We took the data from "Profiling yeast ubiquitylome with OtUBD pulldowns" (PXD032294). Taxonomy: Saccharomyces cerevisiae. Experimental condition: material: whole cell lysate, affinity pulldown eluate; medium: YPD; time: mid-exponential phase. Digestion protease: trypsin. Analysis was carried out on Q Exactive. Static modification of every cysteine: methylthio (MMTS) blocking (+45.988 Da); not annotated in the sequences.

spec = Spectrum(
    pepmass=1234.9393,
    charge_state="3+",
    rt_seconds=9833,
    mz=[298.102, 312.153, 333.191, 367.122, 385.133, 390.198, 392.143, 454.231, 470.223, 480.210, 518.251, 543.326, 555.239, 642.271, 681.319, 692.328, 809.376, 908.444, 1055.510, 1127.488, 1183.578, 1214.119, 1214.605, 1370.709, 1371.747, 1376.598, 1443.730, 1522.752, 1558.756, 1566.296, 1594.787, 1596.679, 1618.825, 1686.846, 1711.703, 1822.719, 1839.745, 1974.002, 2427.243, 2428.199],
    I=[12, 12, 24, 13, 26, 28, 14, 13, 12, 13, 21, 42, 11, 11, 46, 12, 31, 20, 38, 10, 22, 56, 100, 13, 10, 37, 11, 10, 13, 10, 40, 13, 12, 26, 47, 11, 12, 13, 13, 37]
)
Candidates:
#1 EGESLGSSSESLLPENISTVKDFLQFVQYQNEK, probability 90%
Molecular formula: C162H252N40O59; Calculated monoisotopic mass: 3701.7948 Da; Error: +0.3 ppm; Intensity explained: 46%; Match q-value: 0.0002; From protein: Uncharacterized protein YMR160W (YMR160W, Q03823); Location: 625-657; Organism: Saccharomyces cerevisiae; Neutral mass: 3701.796 Da; Residues whose order the peaks leave open: E1-E10, S11-L13, P14-I17, S18-V20, F23-L24, N31-K33
What each peak is:
| m/z | ion |
|---|---|
| 298.102 | b3-H2O+ |
| 385.133 | b4-H2O+ |
| 390.198 | y3+ |
| 454.231 | internal LPEN |
| 518.251 | y4+ |
| 555.239 | b6-H2O+ |
| 642.271 | b7-H2O+ |
| 681.319 | y5+ |
| 809.376 | y6+ |
| 908.444 | y7+ |
| 1055.510 | y8+ |
| 1183.578 | y9+ |
| 1214.119 | y20++ |
| 1370.709 | y23++ |
| 1443.730 | y11+ |
| 1558.756 | y12+ |
| 1686.846 | y13+ |
| 1974.002 | y16+ |
| 2427.243 | y20+ |